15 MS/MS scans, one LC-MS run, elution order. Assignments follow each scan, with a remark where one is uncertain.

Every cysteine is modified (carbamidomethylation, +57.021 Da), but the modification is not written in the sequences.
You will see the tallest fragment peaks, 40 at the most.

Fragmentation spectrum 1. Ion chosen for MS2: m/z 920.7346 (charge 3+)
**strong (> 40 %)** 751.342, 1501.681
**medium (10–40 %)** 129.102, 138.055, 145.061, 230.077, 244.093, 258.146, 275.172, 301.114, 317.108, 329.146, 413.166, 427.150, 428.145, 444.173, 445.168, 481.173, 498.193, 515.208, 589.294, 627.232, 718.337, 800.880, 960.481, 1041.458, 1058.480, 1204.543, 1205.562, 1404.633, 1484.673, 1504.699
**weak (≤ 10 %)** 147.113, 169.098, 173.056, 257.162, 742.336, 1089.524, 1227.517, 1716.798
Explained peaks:
- y1, 147.113
- y2, 275.172
- y6, 589.294
- y7, 718.337
- y9, 960.481
- y10, 1089.524
- y11, 1204.543
- y13, 1404.633
- y14, 1501.681
- y14^2+, 751.342
- y15^2+, 800.880
- b2, 145.061
- b4, 317.108
- b5, 445.168
- y1-H2O, 129.102
- y2-H2O, 257.162
- y2-NH3, 258.146
- y14-H2O^2+, 742.336
- b5-NH3, 428.145
- b6-H2O, 498.193
- b7-H2O, 627.232
- PA internal, 169.098
- GD internal, 173.056
- DN internal, 230.077
- DQ internal, 244.093
- GDQ internal, 301.114
- QAE internal, 329.146
- PAED internal, 413.166
- DQAE internal, 444.173
Leading candidate: GSGDQAEADNVDVPAEDENKEGAGEQK with an M+1 precursor
Confidence: likely
Also possible: GSGDQAEADN[Deamidated]VDVPAEDENKEGAGEQK (long shot)
Protein match: Interleukin enhancer binding factor 3 (ILF3, G1T6I6) | Observed mass: 2759.182 Da (M+1 peak)

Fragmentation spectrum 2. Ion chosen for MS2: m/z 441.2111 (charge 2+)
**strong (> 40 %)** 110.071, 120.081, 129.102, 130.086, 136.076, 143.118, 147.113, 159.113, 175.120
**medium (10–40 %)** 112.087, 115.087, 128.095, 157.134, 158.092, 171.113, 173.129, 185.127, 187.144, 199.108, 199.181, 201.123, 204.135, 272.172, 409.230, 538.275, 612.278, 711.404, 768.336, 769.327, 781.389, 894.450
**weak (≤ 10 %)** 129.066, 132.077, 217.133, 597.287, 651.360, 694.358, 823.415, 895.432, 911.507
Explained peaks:
- y1, 147.113
- y2, 204.135
- y7, 768.336
- b2, 171.113
- y1-H2O, 129.102
- y1-NH3, 130.086
- a2, 143.118
- imm. F, 120.081
Leading candidate: IGFMNN[Deamidated]GK
Confidence: likely
Also possible: IGFMN[Deamidated]NGK (long shot)
Observed mass: 880.408 Da

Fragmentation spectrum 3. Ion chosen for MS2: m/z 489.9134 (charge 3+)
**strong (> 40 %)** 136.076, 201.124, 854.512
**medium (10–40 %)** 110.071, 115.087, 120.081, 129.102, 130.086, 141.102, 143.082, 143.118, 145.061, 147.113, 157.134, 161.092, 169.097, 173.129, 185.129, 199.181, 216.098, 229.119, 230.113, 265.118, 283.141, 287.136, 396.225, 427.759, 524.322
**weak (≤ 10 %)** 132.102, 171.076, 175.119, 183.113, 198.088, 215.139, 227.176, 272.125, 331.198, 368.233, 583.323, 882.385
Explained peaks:
- y1, 147.113
- b2, 185.129
- y1-H2O, 129.102
- y1-NH3, 130.086
- y7-NH3, 882.385
- a2, 157.134
- imm. H, 110.071
Leading candidate: LAAAELQEN[Deamidated]GHWK
Confidence: long shot
Also possible: none in contention
Observed mass: 1466.718 Da

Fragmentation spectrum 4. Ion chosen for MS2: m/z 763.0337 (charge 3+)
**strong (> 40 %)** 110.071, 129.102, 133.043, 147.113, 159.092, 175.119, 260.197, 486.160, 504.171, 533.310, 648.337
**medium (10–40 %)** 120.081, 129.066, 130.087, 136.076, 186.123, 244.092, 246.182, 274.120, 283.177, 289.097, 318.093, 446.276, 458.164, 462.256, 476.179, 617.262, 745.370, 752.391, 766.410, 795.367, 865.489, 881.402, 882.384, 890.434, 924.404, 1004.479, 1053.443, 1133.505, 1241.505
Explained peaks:
- y1, 147.113
- y2, 246.182
- y4, 462.256
- y5, 648.337
- y7, 890.434
- y8, 1004.479
- y9, 1133.505
- b8, 752.391
- b9, 865.489
- y1-H2O, 129.102
- y1-NH3, 130.087
- PGK internal, 283.177
- imm. C(cam), 133.043
- imm. W, 159.092
Leading candidate: VPGKPDSALCQENNQWSEVK with an M+1 precursor
Confidence: very likely
Also possible: none in contention
Share of listed intensity explained: 44% | Observed mass: 2286.079 Da (M+1 peak) | Residues the ladder does not order: V1-A8, C10-Q11, N14-Q15, S17-E18

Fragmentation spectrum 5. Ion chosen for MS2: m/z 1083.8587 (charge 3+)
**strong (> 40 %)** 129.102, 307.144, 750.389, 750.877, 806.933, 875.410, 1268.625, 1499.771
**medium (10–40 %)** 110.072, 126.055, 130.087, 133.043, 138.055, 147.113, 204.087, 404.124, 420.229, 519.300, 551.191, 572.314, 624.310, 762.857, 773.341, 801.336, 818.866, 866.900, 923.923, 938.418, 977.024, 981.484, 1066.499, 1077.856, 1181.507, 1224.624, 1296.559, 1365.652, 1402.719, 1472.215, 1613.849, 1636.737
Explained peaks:
- y1, 147.113
- y2, 307.144
- y3, 420.229
- y4, 519.300
- y12, 1402.719
- y13, 1499.771
- y13^2+, 750.389
- y14^2+, 806.933
- y17^2+, 977.024
- y21^2+, 1224.624
- b3, 404.124
- b4, 551.191
- b6, 801.336
- b8, 1066.499
- b9, 1181.507
- b10, 1296.559
- b13, 1636.737
- b13^2+, 818.866
- b14^2+, 875.410
- b15^2+, 923.923
- b23^2+, 1365.652
- y1-H2O, 129.102
- y1-NH3, 130.087
- b14-NH3^2+, 866.900
- a6, 773.341
- prec-NH3^3+, 1077.856
- imm. H, 110.072
- imm. C(cam), 133.043
Leading candidate: NECFLHHKDDKPDLPPFARPEADVLCK with an M+1 precursor
Confidence: near certain
Also possible: none in contention
Share of listed intensity explained: 73% | Protein match: Albumin (ALB, P49065) | Observed mass: 3248.554 Da (M+1 peak) | Residues the ladder does not order: N1-C3, L5-H6, H7-K8, K11-D13, P16-D23

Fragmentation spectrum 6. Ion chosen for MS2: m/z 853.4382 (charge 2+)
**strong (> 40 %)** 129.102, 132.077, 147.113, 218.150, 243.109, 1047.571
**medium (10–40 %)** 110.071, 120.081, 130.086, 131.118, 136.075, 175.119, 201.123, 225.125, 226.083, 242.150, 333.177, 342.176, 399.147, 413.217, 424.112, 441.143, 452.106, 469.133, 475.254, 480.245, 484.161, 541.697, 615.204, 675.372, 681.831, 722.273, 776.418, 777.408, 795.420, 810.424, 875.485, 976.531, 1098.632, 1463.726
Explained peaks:
- y1, 147.113
- y2, 218.150
- y4, 475.254
- y6, 675.372
- y7, 776.418
- y8, 875.485
- y9, 976.531
- y10, 1047.571
- y14, 1463.726
- b2, 242.150
- y1-H2O, 129.102
- y1-NH3, 130.086
- y2-NH3, 201.123
- b2-NH3, 225.125
Leading candidate: LQDDSVATVTSIEQAK with an M+1 precursor
Confidence: near certain
Also possible: none in contention
Share of listed intensity explained: 41% | Protein match: Protein farnesyltransferase subunit beta (FNTB, G1T7D9) | Observed mass: 1704.862 Da (M+1 peak) | Residues the ladder does not order: L1-Q2, D3-V6, S11-I12, E13-Q14

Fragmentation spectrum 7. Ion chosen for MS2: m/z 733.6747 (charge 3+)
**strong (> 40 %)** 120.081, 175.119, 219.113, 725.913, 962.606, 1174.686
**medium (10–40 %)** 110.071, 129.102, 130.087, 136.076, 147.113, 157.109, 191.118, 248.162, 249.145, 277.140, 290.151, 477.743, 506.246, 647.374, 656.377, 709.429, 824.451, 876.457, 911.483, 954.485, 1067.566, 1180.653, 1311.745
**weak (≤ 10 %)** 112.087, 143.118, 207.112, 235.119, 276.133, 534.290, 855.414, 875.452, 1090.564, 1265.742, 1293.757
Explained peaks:
- y1, 147.113
- y2, 248.162
- y6, 709.429
- y7, 824.451
- y8, 911.483
- b2, 219.113
- b3, 290.151
- y1-H2O, 129.102
- y1-NH3, 130.087
- a2, 191.118
- imm. F, 120.081
- imm. Y, 136.076
Leading candidate: FAAYFQQGDMESN[Deamidated]GKYITK
Confidence: very likely
Also possible: none in contention
Share of listed intensity explained: 39% | Protein match: Glucose-6-phosphate isomerase (GPI, Q9N1E2) | Observed mass: 2198.002 Da | Residues the ladder does not order: F1-A2, Y4-E11, G14-I17

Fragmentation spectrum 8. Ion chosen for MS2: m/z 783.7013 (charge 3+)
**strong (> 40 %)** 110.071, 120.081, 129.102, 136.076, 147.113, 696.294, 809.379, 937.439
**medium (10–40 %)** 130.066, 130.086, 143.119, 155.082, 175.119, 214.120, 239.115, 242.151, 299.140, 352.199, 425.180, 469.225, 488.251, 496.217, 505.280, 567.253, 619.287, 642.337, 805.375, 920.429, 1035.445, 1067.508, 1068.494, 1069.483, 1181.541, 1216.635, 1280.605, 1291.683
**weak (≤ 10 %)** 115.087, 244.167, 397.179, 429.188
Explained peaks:
- y1, 147.113
- y4, 505.280
- y5, 642.337
- y7, 920.429
- y8, 1067.508
- y9, 1181.541
- y10, 1280.605
- b4, 425.180
- b5, 496.217
- b6, 567.253
- b7, 696.294
- b8, 809.379
- b9, 937.439
- b9^2+, 469.225
- y1-H2O, 129.102
- y1-NH3, 130.086
- y4-NH3, 488.251
- VN internal, 214.120
- IQ internal, 242.151
- YHQ internal, 429.188
- imm. H, 110.071
- imm. F, 120.081
- imm. Y, 136.076
Leading candidate: ASEHAAEIQMVNFDYHQMVK with an M+1 precursor
Confidence: near certain
Also possible: none in contention
Share of listed intensity explained: 74% | Protein match: Synaptojanin-1 (SYNJ1, A0A5F9CCT6) | Observed mass: 2348.082 Da (M+1 peak) | Residues the ladder does not order: A1-H4, D14-Y15, Q17-V19

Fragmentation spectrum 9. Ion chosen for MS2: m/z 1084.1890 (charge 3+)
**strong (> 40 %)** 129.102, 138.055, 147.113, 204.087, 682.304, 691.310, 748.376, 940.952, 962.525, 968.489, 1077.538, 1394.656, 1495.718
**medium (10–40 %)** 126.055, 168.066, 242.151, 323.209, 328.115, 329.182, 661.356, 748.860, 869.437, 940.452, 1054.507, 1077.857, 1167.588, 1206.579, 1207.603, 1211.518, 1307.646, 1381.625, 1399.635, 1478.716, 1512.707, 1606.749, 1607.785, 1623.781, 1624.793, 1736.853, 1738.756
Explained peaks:
- y1, 147.113
- y5, 661.356
- y6, 748.376
- y8, 962.525
- y9, 1077.538
- y10, 1206.579
- y11, 1307.646
- y12, 1394.656
- y13, 1495.718
- y14, 1623.781
- y15, 1736.853
- y26^3+, 968.489
- b13, 1399.635
- b14, 1512.707
- y1-H2O, 129.102
- y14-NH3, 1606.749
- b3-H2O, 328.115
- b13-H2O, 1381.625
- b13-H2O^2+, 691.310
- b15-H2O, 1607.785
- b27-H2O^2+, 1478.716
- prec-NH3^3+, 1077.857
- prec^2+, 1624.793
- IQ internal, 242.151
- PPK internal, 323.209
Leading candidate: ESEPPKLGDEETSIIQTSTEDTLSKEEQK with an M+2 precursor
Confidence: very likely
Also possible: none in contention
Share of listed intensity explained: 67% | Protein match: Microtubule-associated protein (MAP2, A0A5F9CBQ4) | Observed mass: 3249.545 Da (M+2 peak) | Residues the ladder does not order: E1-E3, P4-S13, T22-L23, K25-Q28

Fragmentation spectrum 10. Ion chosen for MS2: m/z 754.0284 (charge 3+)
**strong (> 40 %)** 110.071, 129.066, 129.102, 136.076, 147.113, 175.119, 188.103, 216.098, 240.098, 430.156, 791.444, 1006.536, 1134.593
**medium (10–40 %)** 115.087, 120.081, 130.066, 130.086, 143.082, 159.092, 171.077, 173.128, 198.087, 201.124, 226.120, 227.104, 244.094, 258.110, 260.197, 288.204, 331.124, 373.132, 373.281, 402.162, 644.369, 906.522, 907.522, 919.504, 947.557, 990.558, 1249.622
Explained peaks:
- y1, 175.119
- y2, 288.204
- b2, 258.110
- b2-H2O, 240.098
- imm. H, 110.071
- imm. F, 120.081
Leading candidate: EQVASSPEMGQDFDHVTLLR with an M+1 precursor
Confidence: long shot
Also possible: none in contention
Observed mass: 2259.063 Da (M+1 peak)

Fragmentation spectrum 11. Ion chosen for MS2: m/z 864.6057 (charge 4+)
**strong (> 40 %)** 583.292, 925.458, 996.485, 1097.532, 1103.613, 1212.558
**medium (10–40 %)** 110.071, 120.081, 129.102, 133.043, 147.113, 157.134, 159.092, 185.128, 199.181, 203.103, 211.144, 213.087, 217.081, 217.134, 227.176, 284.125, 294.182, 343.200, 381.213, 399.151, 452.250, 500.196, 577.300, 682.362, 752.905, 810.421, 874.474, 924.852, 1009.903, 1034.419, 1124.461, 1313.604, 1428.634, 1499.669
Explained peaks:
- y1, 147.113
- y2, 294.182
- y5, 577.300
- y8, 1034.419
- y14^2+, 924.852
- y16^2+, 1009.903
- y18^2+, 1124.461
- b2, 185.128
- y1-H2O, 129.102
- a2, 157.134
- PEG internal, 284.125
- imm. H, 110.071
- imm. F, 120.081
- imm. C(cam), 133.043
- imm. W, 159.092
Leading candidate: LASGAWGCCPFTQAVCCEDHIHCCPEGFK with an M+1 precursor
Confidence: very likely
Also possible: none in contention
Share of listed intensity explained: 30% | Protein match: Granulin (GRN, A0A5F9DB31) | Observed mass: 3454.394 Da (M+1 peak) | Residues the ladder does not order: L1-A2, S3-F11, T12-Q13, A14-V15, C16-I21, H22-C24, P25-G27

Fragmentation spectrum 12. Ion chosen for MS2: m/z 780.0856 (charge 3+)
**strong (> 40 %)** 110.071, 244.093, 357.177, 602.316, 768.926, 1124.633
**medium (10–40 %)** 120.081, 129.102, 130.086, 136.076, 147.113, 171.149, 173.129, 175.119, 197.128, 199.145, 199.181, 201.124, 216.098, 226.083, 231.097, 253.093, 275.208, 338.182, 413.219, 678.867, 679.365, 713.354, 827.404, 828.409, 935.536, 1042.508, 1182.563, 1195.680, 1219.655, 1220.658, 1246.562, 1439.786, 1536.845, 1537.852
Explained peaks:
- y1, 147.113
- y2, 275.208
- y5, 602.316
- y10, 1124.633
- y11, 1195.680
- y13, 1439.786
- y14, 1536.845
- y14^2+, 768.926
- b2, 244.093
- b3, 357.177
- y1-H2O, 129.102
- y1-NH3, 130.086
- y6-NH3, 713.354
- b2-H2O, 226.083
- a2, 216.098
- TE internal, 231.097
- PPFA internal, 413.219
- imm. F, 120.081
- y14 isotope, 1537.852
Leading candidate: NEIITETPPFAPALLQPDDKK with an M+1 precursor
Confidence: very likely
Also possible: none in contention
Share of listed intensity explained: 58% | Protein match: Microtubule-associated protein (MAP2, A0A5F9CBQ4) | Observed mass: 2337.235 Da (M+1 peak) | Residues the ladder does not order: N1-E2, I4-T7, P9-F10, P12-Q16, P17-D19

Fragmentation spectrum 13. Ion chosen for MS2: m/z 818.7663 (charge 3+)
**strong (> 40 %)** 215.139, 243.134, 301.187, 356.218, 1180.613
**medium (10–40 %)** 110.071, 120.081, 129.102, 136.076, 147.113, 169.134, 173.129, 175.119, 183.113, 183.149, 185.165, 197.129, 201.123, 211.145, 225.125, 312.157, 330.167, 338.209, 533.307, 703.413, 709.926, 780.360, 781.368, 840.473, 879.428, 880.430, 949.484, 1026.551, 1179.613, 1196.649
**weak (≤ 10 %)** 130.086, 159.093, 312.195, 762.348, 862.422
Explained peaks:
- y1, 175.119
- y5, 533.307
- y7, 703.413
- y8, 840.473
- y9, 1026.551
- y11, 1196.649
- y18^2+, 949.484
- b2, 201.123
- b3, 330.167
- b2-H2O, 183.113
- b3-H2O, 312.157
- a2, 173.129
- EIL-H2O internal, 338.209
- EIL internal, 356.218
- imm. H, 110.071
- imm. W, 159.093
Leading candidate: VTEILTGSNLNDGLWHAVSISAR with an M+1 precursor
Confidence: very likely
Also possible: none in contention
Share of listed intensity explained: 34% | Protein match: Contactin associated protein family member 5 (CNTNAP5, G1TBW5) | Observed mass: 2453.277 Da (M+1 peak) | Residues the ladder does not order: V1-T2, T6-D12, G13-L14, A17-V18, S19-A22

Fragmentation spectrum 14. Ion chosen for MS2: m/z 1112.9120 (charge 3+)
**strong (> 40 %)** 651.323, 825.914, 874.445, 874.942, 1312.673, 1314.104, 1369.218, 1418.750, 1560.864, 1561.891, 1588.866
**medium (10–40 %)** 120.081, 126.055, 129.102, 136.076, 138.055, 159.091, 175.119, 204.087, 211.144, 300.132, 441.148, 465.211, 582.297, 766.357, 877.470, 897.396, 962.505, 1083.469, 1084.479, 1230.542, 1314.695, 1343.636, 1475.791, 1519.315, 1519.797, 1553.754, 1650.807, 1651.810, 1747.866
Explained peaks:
- y1, 175.119
- y5, 651.323
- y6, 766.357
- y7, 897.396
- y8, 1083.469
- y9, 1230.542
- y10, 1343.636
- y12, 1553.754
- y13, 1650.807
- y13^2+, 825.914
- y14, 1747.866
- y14^2+, 874.445
- y22^2+, 1312.673
- y23^2+, 1369.218
- b3, 300.132
- b13, 1418.750
- b14, 1475.791
- b15, 1588.866
- b6-NH3, 582.297
- LP internal, 211.144
- imm. F, 120.081
- imm. W, 159.091
- y14^2+ isotope, 874.942
- y8 isotope, 1084.479
- y13 isotope, 1651.810
Leading candidate: NGQSLVLPCRPPVGLPPPIIFWMDNSFQR with an M+1 precursor
Confidence: near certain
Also possible: none in contention
Share of listed intensity explained: 65% | Protein match: Neuronal cell adhesion molecule (NRCAM, A0A5F9DCZ1) | Observed mass: 3335.714 Da (M+1 peak) | Residues the ladder does not order: N1-Q3, S4-V6, P8-V13, P18-I19, N25-Q28

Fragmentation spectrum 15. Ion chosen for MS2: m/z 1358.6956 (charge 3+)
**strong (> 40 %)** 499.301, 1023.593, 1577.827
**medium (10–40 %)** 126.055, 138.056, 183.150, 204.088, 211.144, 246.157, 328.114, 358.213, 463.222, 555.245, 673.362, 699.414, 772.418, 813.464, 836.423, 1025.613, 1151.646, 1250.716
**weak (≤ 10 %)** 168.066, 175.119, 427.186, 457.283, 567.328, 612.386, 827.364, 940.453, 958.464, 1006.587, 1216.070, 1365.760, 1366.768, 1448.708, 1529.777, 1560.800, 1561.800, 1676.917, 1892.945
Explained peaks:
- y1, 175.119
- y2, 246.157
- y5, 499.301
- y6, 612.386
- y7, 699.414
- y8, 813.464
- y10, 1023.593
- y11, 1151.646
- y12, 1250.716
- y13, 1365.760
- y15, 1577.827
- y16, 1676.917
- y18, 1892.945
- b14, 1448.708
- b15, 1561.800
- y10-NH3, 1006.587
- y11-H2O^2+, 567.328
- y15-NH3, 1560.800
- b9-H2O, 958.464
- PI-CO internal, 183.150
- PI internal, 211.144
- PDD internal, 328.114
- PIF internal, 358.213
- DVPD internal, 427.186
- PIFV internal, 457.283
- FVTD internal, 463.222
- PDDVQ internal, 555.245
- PIFVTD internal, 673.362
- y13 isotope, 1366.768
Leading candidate: SWQTASTTLSASNLIYPIFVTDVPDDVQPINSLPGVAR with an M+1 precursor
Confidence: very likely
Also possible: none in contention
Share of listed intensity explained: 83% | Protein match: Delta-aminolevulinic acid dehydratase (ALAD, G1U6B2) | Observed mass: 4073.065 Da (M+1 peak) | Residues the ladder does not order: S1-L14, Y16-V20, T21-D22, P24-D25, P29-I30, P34-V36

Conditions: Species: Oryctolagus cuniculus. Brain-derived extracellular vesicles were isolated from young rabbits with tuberculous meningitis (Mycobacterium tuberculosis infection) and from age-matched uninfected controls. Label-free proteomics compared the EV protein content between infected and uninfected animals, with 5 animals per group. Conditions of this sample: material: brain-derived extracellular vesicles. Proteolysis was carried out with trypsin. Spectrometer: Orbitrap Exploris 240.